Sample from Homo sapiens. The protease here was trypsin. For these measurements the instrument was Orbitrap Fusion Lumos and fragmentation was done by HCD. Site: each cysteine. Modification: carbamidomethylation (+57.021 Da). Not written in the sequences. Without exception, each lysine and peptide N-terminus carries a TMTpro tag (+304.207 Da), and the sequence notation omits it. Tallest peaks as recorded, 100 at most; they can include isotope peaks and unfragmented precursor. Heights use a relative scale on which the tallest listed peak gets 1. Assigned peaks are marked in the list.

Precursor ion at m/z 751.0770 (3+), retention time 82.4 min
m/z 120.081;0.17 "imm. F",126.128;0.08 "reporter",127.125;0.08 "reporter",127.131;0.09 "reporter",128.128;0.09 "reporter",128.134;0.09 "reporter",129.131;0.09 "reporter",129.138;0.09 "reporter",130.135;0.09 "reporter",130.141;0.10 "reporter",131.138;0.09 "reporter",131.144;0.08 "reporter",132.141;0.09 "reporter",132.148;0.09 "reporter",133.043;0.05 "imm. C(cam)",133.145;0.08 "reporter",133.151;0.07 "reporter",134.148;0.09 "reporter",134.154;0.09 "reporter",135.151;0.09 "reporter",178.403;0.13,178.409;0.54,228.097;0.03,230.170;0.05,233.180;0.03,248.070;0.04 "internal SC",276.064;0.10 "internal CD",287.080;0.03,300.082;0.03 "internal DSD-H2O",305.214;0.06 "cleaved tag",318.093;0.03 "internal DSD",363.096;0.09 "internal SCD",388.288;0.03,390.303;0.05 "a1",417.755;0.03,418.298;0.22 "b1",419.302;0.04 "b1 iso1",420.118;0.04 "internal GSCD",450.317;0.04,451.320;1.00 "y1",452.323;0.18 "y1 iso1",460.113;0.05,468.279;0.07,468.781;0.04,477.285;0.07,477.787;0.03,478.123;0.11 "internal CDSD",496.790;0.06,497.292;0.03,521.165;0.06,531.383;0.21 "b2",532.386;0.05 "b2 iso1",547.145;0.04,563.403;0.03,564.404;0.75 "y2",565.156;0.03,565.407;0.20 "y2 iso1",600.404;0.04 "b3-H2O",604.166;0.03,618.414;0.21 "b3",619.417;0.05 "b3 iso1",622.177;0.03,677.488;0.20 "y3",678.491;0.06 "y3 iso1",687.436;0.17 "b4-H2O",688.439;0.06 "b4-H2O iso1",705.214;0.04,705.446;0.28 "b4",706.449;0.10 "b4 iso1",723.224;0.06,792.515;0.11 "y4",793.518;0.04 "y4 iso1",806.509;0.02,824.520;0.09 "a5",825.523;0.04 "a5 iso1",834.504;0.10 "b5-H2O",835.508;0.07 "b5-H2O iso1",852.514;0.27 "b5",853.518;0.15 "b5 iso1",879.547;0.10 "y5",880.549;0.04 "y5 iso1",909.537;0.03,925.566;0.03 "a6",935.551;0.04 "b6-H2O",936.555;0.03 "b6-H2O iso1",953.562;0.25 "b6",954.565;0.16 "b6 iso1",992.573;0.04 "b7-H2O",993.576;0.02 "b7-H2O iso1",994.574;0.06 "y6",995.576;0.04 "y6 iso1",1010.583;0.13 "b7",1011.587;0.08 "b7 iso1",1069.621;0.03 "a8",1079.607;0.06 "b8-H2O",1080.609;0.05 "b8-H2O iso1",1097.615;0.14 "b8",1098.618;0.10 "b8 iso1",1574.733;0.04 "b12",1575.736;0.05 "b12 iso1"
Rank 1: LLSSFTGSCDSDLLK 0.99
Mods: only the fixed ones
Formula: C86[13C]14H165N19[15N]4O32S
Precursor error: +1.3 ppm
Share of listed intensity explained: 84%
Bond coverage: 14 of 14
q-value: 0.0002
Source protein: Histone-lysine N-methyltransferase SETD1B (SETD1B, Q9UPS6)
Protein positions: 1804-1818
Organism: Homo sapiens
Neutral mass: 2250.209 Da
Order not shown by the fragments: none